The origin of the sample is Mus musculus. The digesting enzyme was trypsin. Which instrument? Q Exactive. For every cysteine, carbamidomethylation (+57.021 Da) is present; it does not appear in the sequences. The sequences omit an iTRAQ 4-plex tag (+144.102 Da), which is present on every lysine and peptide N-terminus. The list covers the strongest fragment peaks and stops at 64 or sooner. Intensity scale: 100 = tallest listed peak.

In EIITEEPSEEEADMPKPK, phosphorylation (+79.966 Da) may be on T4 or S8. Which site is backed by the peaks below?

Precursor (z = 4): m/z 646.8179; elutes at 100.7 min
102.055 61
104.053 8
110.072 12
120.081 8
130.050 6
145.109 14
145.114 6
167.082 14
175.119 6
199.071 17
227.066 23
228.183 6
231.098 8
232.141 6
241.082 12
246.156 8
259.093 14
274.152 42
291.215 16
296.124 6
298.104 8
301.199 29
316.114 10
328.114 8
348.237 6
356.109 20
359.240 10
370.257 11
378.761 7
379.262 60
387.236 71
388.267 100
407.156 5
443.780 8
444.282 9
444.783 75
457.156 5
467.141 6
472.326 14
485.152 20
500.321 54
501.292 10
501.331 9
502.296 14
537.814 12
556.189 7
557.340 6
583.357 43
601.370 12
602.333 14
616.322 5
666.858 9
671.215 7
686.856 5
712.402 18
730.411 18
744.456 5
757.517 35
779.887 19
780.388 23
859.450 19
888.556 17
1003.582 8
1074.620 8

The site is S8, that is, EIITEEPS(ph)EEEADMPKPK. Judged by b4 at 601.370, b5 at 730.411 and b6 at 859.450, the fit is to S8 and not to T4.

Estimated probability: 99%
Assignments: Imm-E (102.055), Imm-M (104.053), cleaved tag (145.109), int TE (231.098), int EE-H2O (241.082), a1 (246.156), int EE (259.093), b1 (274.152), y1 (291.215), int EAD-H2O (298.104), int EAD (316.114), a2 (359.240), y2-H2O (370.257), y4^2 (379.262), b2 (387.236), y2 (388.267), y5^2 (444.783), a3 (472.326), b3 (500.321), y6^2 (502.296), y7^2 (537.814), b4-H2O (583.357), b4 (601.370), y8^2 (602.333), int DMPK (616.322), y9^2 (666.858), b5-H2O (712.402), b5 (730.411), y4 (757.517), b6 (859.450), y5 (888.556), y6 (1003.582), y7 (1074.620)